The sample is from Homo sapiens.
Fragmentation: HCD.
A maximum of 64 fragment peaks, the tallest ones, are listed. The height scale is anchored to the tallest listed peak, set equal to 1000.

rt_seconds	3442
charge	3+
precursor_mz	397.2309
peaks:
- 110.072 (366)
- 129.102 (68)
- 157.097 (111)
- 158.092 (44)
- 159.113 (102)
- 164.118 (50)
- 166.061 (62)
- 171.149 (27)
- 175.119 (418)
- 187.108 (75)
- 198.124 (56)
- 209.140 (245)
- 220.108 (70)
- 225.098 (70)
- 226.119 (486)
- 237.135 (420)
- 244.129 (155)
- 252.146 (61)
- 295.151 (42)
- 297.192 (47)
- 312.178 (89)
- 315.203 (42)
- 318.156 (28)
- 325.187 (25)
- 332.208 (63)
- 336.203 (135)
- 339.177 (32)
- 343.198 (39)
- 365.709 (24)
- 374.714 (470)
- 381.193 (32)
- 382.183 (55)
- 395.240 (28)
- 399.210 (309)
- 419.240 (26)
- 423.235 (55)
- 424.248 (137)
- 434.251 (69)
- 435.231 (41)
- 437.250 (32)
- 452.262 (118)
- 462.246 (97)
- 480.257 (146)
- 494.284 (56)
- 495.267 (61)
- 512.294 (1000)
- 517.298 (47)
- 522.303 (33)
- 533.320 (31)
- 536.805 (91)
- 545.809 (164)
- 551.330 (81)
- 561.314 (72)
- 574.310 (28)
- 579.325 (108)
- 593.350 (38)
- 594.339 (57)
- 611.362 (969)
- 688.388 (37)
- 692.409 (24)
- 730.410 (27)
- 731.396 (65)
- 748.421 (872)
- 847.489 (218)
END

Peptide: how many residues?
It has 11 residues.

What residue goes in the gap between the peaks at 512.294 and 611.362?
Gap: 99.068 | Match: valine (V) | Residue mass: 99.068

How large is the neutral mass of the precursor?
The value is 1188.671 Da, the product of (m/z − 1.00728) and 3.

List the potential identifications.
VGSVVHVLSHR
Reliability: 99%

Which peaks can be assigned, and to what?
110.072: immonium H, 129.102: a2, 157.097: b2, 158.092: y1-NH3, 159.113: internal-SV-CO, 175.119: y1, 187.108: internal-SV, 209.140: internal-VH-CO, 225.098: internal-SH, 226.119: b3-H2O, 237.135: internal-VH, 244.129: b3, 295.151: y2-NH3, 312.178: y2, 315.203: a4, 325.187: b4-H2O, 336.203: internal-VVH, 343.198: b4, 365.709: y6-H2O(2+), 374.714: y6(2+), 382.183: y3-NH3, 399.210: y3, 423.235: internal-SVVH, 424.248: y7(2+), 437.250: internal-HVLS, 494.284: y4-H2O, 495.267: y4-NH3, 512.294: y4, 517.298: y9(2+), 536.805: y10-H2O(2+), 545.809: y10(2+), 551.330: a6, 561.314: b6-H2O, 579.325: b6, 593.350: y5-H2O, 594.339: y5-NH3, 611.362: y5, 730.410: y6-H2O, 731.396: y6-NH3, 748.421: y6, 847.489: y7

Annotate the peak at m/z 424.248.
m/z 424.248 is labelled y7(2+), which refers to the last 7 residues (VHVLSHR), charge 2+.

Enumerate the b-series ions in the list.
b2, b3, b4 and b6.